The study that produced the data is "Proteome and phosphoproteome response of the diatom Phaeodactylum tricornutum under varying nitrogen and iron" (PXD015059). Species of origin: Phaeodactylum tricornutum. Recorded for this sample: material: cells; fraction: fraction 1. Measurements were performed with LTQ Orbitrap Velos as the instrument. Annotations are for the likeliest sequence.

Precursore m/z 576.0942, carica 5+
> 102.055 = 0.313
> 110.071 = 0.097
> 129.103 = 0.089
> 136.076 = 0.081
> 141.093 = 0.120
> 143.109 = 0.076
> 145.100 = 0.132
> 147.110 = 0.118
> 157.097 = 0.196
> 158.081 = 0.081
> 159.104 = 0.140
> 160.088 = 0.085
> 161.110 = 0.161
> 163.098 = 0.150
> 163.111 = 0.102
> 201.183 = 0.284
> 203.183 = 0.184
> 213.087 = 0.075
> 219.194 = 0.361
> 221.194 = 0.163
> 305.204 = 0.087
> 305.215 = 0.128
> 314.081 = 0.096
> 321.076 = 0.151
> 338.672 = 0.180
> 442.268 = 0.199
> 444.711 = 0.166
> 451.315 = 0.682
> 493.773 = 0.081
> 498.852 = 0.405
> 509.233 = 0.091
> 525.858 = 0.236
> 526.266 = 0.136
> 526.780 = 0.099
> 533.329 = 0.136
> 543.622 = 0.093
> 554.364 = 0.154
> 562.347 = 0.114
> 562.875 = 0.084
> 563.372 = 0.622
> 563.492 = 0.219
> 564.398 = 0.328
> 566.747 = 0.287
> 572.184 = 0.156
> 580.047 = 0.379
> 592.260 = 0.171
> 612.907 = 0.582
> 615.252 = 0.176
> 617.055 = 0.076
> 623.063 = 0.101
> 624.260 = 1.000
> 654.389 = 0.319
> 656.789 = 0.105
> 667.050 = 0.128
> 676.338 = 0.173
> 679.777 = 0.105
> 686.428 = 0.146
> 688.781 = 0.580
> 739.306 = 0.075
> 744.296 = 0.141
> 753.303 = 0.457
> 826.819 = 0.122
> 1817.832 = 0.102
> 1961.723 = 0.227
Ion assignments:
b8++ 624.260
y1+ 451.315
y4++ 563.372
y5++ 612.907
b9++ 688.781
b10++ 753.303
y3++ 498.852
y2+ 564.398
Imm-E 102.055
b7++ 566.747
b1+ 442.268
b3++ 338.672
b8-H2O++ 615.252
b3+ 676.338
b5++ 444.711
internal PDEDD 572.184
y4-H2O++ 554.364
y6++ 686.428
b10-H2O++ 744.296
tag ion 305.215
b11++ 826.819
internal EK[iTRAQ8plex] 562.347
b9-H2O++ 679.777
Imm-H 110.071
b6++ 509.233
internal PD 213.087
Best hit: [iTRAQ8plex]-HSM[Oxidation]PDEDDEEM[Oxidation]VEK[iTRAQ8plex]LK[iTRAQ8plex]
ID confidence: very high, 99%
Chemical formula: C100[13C]21H198N29[15N]3O43S2; Calculated monoisotopic mass: 2875.4348 Da; Precursor error: -0.0 ppm; Intensity explained: 57%; Bonds covered: 13 of 15